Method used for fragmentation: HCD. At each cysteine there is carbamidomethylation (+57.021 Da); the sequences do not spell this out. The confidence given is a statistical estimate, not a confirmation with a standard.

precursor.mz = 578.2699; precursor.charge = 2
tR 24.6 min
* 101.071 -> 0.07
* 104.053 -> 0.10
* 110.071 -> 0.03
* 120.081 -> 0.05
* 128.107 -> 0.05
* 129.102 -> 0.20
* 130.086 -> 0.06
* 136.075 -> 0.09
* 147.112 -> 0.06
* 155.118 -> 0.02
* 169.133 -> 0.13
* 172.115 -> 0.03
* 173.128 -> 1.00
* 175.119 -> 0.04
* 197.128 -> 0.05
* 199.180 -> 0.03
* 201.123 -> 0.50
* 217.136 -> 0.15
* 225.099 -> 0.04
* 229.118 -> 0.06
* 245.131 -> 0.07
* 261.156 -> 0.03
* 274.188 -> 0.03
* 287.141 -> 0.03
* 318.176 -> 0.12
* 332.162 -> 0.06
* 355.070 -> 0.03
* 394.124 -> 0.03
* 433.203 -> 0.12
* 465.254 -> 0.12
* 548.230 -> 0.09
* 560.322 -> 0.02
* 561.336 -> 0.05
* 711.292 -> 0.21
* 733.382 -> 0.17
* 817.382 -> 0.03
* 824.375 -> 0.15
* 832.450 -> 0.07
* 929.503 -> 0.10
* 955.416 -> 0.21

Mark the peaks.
[(147.112, "y1"), (261.156, "y2"), (318.176, "y3"), (433.203, "y4"), (548.230, "y5"), (711.292, "y6"), (824.375, "y7"), (955.416, "y8"), (201.123, "b2"), (332.162, "b3"), (129.102, "y1-H2O"), (130.086, "y1-NH3"), (173.128, "a2"), (217.136, "int. ML-CO"), (245.131, "int. ML"), (394.124, "int. YDD"), (104.053, "immonium M"), (136.075, "immonium Y")]

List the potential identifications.
TVMLYDDGNK, firm, 99%

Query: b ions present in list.
b2 and b3.